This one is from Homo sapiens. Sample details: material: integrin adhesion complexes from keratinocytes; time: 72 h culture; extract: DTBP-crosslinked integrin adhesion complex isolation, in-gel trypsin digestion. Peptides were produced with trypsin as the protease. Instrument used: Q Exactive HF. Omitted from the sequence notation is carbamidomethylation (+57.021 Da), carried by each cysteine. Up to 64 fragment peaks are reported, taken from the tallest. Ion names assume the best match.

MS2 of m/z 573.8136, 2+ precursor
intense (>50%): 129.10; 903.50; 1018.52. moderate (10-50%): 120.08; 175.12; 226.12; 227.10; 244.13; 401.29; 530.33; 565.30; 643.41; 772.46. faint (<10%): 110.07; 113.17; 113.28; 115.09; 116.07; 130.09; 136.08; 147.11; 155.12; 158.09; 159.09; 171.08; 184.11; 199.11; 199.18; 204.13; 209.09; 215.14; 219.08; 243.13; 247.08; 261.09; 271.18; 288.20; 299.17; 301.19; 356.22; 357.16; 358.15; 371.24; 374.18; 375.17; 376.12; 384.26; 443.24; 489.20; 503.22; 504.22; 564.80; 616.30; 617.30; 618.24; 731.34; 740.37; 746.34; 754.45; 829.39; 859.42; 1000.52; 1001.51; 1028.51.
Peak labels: 175.12: y1, 288.20: y2, 401.29: y3, 530.33: y4, 643.41: y5, 772.46: y6, 903.50: y7, 1018.52: y8, 244.13: b2, 375.17: b3, 504.22: b4, 617.30: b5, 746.34: b6, 859.42: b7, 158.09: y1-17, 271.18: y2-17, 384.26: y3-17, 754.45: y6-18, 1000.52: y8-18, 226.12: b2-18, 227.10: b2-17, 357.16: b3-18, 358.15: b3-17, 564.80: precursor-18^2, 565.30: precursor-17^2, 215.14: int(EL-28), 219.08: int(DM-28), 243.13: int(EL), 247.08: int(DM), 261.09: int(ME), 356.22: int(LEL), 374.18: int(MEL), 376.12: int(DME), 503.22: int(MELE)
Ranking: {"KDMELELLR": 0.99}
Chemical formula: C49H87N13O16S; Precursor mass error: +1.0 ppm; Explained intensity: 71%; Bonds covered: 8 of 8; Neutral mass: 1145.613 Da; Order not fixed by the main ion series: none